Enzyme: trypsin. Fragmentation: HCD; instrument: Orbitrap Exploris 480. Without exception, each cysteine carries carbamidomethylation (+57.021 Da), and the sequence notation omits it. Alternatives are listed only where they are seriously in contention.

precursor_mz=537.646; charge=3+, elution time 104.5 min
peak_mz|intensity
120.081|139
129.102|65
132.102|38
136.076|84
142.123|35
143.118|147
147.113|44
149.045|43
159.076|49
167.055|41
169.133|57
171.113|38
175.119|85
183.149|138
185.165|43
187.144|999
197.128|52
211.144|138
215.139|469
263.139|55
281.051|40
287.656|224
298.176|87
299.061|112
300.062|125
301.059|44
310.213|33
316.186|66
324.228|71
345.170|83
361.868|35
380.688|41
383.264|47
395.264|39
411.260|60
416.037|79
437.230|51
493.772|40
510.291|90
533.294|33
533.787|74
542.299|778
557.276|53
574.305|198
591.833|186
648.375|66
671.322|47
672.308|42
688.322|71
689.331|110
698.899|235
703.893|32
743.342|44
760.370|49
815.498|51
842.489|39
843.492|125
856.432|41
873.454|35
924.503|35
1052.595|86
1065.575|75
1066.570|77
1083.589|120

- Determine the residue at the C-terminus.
  R = arginine.

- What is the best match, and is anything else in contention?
  TLTLVPLLAN[+0.9840]NRER, 99%

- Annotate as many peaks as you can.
  175.119 [y1] | 574.305 [y4] | 287.656 [y4(2+)] | 689.331 [y5] | 345.170 [y5(2+)] | 760.370 [y6] | 380.688 [y6(2+)] | 873.454 [y7] | 437.230 [y7(2+)] | 493.772 [y8(2+)] | 1083.589 [y9] | 542.299 [y9(2+)] | 591.833 [y10(2+)] | 648.375 [y11(2+)] | 698.899 [y12(2+)] | 215.139 [b2] | 316.186 [b3] | 557.276 [y4-NH3] | 671.322 [y5-H2O] | 672.308 [y5-NH3] | 743.342 [y6-NH3] | 856.432 [y7-NH3] | 1065.575 [y9-H2O] | 1066.570 [y9-NH3] | 533.294 [y9-H2O(2+)] | 533.787 [y9-NH3(2+)] | 197.128 [b2-H2O] | 298.176 [b3-H2O] | 411.260 [b4-H2O] | 187.144 [a2] | 183.149 [int(PL-CO)] | 211.144 [int(PL)] | 310.213 [int(LVP)] | 324.228 [int(PLL)] | 395.264 [int(PLLA)] | 510.291 [int(PLLAN[+0.9840])]

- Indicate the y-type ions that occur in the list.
  y1, y4, y5, y6, y7, y8, y9, y10, y11 and y12.

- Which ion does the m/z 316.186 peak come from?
  The ion b3 gives the peak at m/z 316.186; it corresponds to the first 3 residues (TLT), charge 1+.

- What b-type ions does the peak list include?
  b2 and b3.